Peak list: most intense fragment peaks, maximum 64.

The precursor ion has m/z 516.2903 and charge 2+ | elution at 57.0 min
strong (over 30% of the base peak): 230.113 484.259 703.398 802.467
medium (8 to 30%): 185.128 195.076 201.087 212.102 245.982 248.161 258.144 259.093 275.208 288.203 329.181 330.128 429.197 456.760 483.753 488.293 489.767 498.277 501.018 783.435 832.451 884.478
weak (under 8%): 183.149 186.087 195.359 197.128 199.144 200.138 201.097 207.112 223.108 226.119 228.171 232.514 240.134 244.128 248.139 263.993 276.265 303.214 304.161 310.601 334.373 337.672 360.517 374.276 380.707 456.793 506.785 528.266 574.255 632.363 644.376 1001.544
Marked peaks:
- y2 +KK, 275.208
- y3 +V, 374.276
- y5 +EE, 632.363
- y6 +A, 703.398
- y7 +V, 802.467
- b2 +TQ, 230.113
- b3 +V, 329.181
- y8-H2O²⁺, 456.760
- b2-H2O, 212.102
- int. AE, 201.087
- int. VK, 228.171
- int. EE, 259.093
- int. AEE, 330.128
- int. VAEE, 429.197
ID: TQVAEEVKK
Probability: 0.98
Mods: none; Molecular formula: C44H78N12O16; Mass error: +0.2 ppm; Explained intensity: 48%; Bonds covered: 5 of 8; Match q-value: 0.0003; Protein: ATPase, ParA family (CT1852, Q8KBD6); Location: 195-203; Taxon: Chlorobaculum tepidum; Measured neutral mass: 1030.566 Da; Peptide ends: one end was not made by the enzyme; Order taken from the database: T1-Q2

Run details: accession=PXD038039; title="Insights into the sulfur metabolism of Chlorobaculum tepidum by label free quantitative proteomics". The specimen is from Chlorobaculum tepidum TLS. Sample details: material: whole cell lysate; time: 40 hours post incubation. Proteolysis was carried out with trypsin. Fragmentation method: HCD.